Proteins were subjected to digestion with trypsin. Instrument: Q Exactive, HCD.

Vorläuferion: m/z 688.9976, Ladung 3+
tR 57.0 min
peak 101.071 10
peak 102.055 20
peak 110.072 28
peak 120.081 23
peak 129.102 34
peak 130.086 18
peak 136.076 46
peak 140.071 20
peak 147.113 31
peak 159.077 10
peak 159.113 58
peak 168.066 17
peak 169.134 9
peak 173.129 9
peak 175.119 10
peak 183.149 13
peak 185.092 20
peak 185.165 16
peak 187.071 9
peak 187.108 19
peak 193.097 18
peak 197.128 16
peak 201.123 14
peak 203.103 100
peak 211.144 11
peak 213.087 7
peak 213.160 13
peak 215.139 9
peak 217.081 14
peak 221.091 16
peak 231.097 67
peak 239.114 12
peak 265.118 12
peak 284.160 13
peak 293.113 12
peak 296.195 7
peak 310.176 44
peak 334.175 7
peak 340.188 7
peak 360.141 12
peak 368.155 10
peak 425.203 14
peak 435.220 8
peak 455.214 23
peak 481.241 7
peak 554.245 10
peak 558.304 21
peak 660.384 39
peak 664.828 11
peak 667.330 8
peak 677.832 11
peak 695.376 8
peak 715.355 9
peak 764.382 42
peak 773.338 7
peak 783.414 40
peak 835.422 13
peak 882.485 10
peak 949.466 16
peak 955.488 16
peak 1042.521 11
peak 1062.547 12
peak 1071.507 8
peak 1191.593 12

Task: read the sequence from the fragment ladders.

Given a precursor m/z of 688.9976 and a charge of 3+, the neutral mass equals 2063.971 Da.

y series, read from the C-terminus, starting from water plus a proton (19.018):
y1 147.113: +128.095 = K
y2 310.176: +163.063 = Y
y3 425.203: +115.027 = D
y4 554.245: +129.042 = E
y5 667.330: +113.085 = L/I
y6 764.382: +97.052 = P
y7 835.422: +71.040 = A
y8 949.466: +114.044 = N
y9 1062.547: +113.081 = L/I
y10 1191.593: +129.046 = E
Whole peptide (MH+) minus the last y ion: 873.39 = an open gap

Take a proton (1.007) as the start and read the b series from the N-terminus:
b2 231.097: +230.090 = a mass that would fit E + T, or M + V
b3 360.141: +129.044 = E

Across the two ladders, b 360.141 to the complement of y 1191.593: 514.25 = an open gap

What the steps support is [230.090]E[514.25]ELNAPLEDYK; they leave the rest open. Read L as L or I.

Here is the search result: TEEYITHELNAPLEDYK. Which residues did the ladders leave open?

The gap of 230.090 is TE, calculated 230.090.
The gap of 514.25 is YITH, calculated 514.254.
Total: 2063.969 Da calculated, 2063.971 Da from the precursor.

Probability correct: 99%
Peak identities: {"102.055": "imm(E)", "110.072": "imm(H)", "129.102": "y1-H2O", "130.086": "y1-NH3", "136.076": "imm(Y)", "147.113": "y1", "183.149": "internal PL-CO", "197.128": "internal IT-H2O", "203.103": "a2", "211.144": "internal PL", "213.087": "b2-H2O", "215.139": "internal IT", "231.097": "b2", "239.114": "internal TH", "265.118": "internal EY-CO", "293.113": "internal EY", "310.176": "y2", "340.188": "internal PLE", "360.141": "b3", "368.155": "internal THE", "425.203": "y3", "455.214": "internal PLED", "481.241": "internal ITHE", "554.245": "y4", "664.828": "y11^2", "667.330": "y5", "715.355": "y12^2", "764.382": "y6", "835.422": "y7", "949.466": "y8", "1062.547": "y9", "1191.593": "y10"}